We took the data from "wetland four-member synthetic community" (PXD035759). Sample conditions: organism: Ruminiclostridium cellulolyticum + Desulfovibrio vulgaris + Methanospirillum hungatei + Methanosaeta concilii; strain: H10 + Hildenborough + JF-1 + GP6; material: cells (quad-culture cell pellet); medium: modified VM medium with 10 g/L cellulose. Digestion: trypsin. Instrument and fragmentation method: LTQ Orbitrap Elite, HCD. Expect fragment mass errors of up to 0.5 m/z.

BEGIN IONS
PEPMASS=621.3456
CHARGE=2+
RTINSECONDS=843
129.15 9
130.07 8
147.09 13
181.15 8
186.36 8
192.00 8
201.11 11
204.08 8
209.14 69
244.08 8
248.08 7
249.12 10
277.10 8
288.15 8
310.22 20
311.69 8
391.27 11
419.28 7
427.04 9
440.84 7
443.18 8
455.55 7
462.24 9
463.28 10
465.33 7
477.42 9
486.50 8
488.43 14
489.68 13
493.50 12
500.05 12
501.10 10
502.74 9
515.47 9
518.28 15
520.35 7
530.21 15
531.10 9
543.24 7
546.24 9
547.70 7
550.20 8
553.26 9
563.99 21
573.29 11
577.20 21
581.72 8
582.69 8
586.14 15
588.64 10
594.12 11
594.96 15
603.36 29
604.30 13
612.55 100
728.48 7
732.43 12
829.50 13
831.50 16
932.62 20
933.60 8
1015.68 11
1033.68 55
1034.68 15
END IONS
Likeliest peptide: AHTTVITSNGIK
ID confidence: 99%
Precursor mass error: -0.7 ppm
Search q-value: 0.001
Protein: Protein translocase subunit SecA (secA, B8I1Y5)
Order not fixed by the main ion series: I6-T7, S8-I11
Annotated peaks:
m/z 147.09: y1
m/z 518.28: y5
m/z 732.43: y7
m/z 831.50: y8
m/z 932.62: y9
m/z 1033.68: y10
m/z 586.14: y11(2+)
m/z 209.14: b2
m/z 310.22: b3
m/z 129.15: y1-H2O
m/z 181.15: a2
m/z 612.55: parent-H2O(2+)
m/z 933.60: y9 M+1
m/z 1034.68: y10 M+1